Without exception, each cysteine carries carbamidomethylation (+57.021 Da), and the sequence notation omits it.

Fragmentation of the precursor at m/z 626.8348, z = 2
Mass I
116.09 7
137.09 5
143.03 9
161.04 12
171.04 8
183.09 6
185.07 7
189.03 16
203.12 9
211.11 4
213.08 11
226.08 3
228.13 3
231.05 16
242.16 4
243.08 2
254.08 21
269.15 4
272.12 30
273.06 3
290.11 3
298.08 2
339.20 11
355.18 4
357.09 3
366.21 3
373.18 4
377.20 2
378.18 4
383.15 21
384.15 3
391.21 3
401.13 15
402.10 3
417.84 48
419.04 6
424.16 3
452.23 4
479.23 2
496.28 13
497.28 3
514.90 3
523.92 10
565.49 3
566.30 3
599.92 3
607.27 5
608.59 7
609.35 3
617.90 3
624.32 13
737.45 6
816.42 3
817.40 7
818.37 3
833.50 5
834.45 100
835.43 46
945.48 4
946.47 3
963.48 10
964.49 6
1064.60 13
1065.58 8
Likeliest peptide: STTEPIQLNNK[+8.0142] (99%)
Formula: C46[13C]6H89N13[15N]2O20 | Mass error: +0.0 ppm | Explained intensity: 70% | Bond coverage: 8 of 10
Peak labels:
y2+ 269.15
y3+ 383.15
y4+ 496.28
y5+ 624.32
y6+ 737.45
y7+ 834.45
y7++ 417.84
y8+ 963.48
y9+ 1064.60
b2+ 189.03
b3+ 290.11
y1-H2O+ 137.09
y3-NH3+ 366.21
y4-NH3+ 479.23
y5-NH3+ 607.27
y7-H2O+ 816.42
y7-NH3+ 817.40
y8-H2O+ 945.48
y9-H2O++ 523.92
b2-H2O+ 171.04
b3-H2O+ 272.12
b4-H2O+ 401.13
a2+ 161.04
a4+ 391.21
precursor-H2O++ 617.90
y3+ isotope 384.15
y4+ isotope 497.28
y7-NH3+ isotope 818.37
y7+ isotope 835.43
y8+ isotope 964.49
y9+ isotope 1065.58

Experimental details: The biological material was derived from Saccharomyces cerevisiae. Experimental condition: material: chromatin fraction. Protease for the digest: trypsin. Recorded with HCD fragmentation (instrument: Orbitrap Fusion). The fragment scans are low resolution (about ±0.5 m/z).